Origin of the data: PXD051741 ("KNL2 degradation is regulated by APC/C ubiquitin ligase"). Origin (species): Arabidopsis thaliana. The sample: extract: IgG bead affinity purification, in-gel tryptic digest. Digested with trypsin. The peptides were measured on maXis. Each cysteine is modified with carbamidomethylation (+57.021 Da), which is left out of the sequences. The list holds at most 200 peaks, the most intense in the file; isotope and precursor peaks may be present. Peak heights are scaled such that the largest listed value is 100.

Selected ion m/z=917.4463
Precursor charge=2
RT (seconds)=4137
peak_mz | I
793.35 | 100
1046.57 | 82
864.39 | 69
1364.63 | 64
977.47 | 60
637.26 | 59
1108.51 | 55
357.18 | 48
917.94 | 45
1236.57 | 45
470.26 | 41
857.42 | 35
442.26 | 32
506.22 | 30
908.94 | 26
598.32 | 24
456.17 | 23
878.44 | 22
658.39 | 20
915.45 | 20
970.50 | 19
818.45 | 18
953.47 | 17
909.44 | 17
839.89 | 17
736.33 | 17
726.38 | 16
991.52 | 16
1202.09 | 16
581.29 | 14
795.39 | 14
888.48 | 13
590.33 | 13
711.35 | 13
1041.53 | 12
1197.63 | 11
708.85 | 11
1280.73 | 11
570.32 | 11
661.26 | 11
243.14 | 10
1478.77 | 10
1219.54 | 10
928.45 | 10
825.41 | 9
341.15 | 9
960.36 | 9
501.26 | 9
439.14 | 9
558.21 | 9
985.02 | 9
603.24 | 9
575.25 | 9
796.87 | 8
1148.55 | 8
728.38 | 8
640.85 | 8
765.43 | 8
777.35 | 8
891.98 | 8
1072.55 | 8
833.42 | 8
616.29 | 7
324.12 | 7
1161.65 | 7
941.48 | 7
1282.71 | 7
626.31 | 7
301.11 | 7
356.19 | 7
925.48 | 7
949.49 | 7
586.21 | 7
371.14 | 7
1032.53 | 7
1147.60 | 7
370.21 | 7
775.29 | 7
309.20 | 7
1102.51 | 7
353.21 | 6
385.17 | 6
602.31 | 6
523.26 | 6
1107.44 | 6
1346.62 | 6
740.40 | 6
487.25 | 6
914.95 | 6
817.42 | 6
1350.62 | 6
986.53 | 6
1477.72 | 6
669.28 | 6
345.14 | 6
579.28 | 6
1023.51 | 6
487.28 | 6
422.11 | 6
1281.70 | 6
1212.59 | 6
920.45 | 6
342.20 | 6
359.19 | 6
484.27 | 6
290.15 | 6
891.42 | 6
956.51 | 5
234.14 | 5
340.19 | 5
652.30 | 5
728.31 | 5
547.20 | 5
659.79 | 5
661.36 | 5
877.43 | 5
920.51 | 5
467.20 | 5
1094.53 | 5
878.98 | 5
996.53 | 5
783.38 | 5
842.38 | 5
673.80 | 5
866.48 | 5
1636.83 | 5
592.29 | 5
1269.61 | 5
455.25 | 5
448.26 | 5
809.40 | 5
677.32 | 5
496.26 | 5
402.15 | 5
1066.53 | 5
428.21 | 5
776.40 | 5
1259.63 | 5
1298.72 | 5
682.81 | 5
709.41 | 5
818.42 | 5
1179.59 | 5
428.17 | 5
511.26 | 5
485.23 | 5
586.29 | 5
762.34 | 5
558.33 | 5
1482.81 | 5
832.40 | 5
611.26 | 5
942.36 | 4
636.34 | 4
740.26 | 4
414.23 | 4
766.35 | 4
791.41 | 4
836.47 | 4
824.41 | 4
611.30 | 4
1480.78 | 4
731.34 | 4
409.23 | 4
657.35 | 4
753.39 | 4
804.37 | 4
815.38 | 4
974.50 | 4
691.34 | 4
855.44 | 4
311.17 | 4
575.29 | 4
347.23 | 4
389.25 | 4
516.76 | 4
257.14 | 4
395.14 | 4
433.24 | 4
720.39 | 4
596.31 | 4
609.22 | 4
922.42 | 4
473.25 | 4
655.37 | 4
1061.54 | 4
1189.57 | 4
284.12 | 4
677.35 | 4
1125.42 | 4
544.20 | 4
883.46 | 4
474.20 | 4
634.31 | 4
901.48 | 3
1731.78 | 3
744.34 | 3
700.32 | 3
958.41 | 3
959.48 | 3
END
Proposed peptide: LENIQQMIAGVMSEDR (99%)
Mods: none | Chemical formula: C75H128N22O27S2 | Theoretical neutral mass: 1832.8761 Da | Error: +1.1 ppm | Matched intensity: 42% | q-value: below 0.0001
Interpreted peaks: b2 = 243.14 | y2 = 290.15 | b3 = 357.18 | int. IQQ = 370.21 | a4 = 442.26 | b4 = 470.26 | int. ENIQ = 485.23 | y4 = 506.22 | a5 = 570.32 | b5-NH3 = 581.29 | b5 = 598.32 | y5 = 637.26 | y12-H2O²⁺ = 673.80 | b6 = 726.38 | y6 = 736.33 | y7 = 793.35 | b7 = 857.42 | y8 = 864.39 | precursor-NH3²⁺ = 908.94 | precursor-NH3²⁺+i = 909.44 | b8-NH3 = 953.47 | b8 = 970.50 | y9 = 977.47 | b9 = 1041.53 | y10 = 1108.51 | b11 = 1197.63 | y11-NH3 = 1219.54 | y11 = 1236.57 | y12-H2O = 1346.62 | y12 = 1364.63 | y13 = 1477.72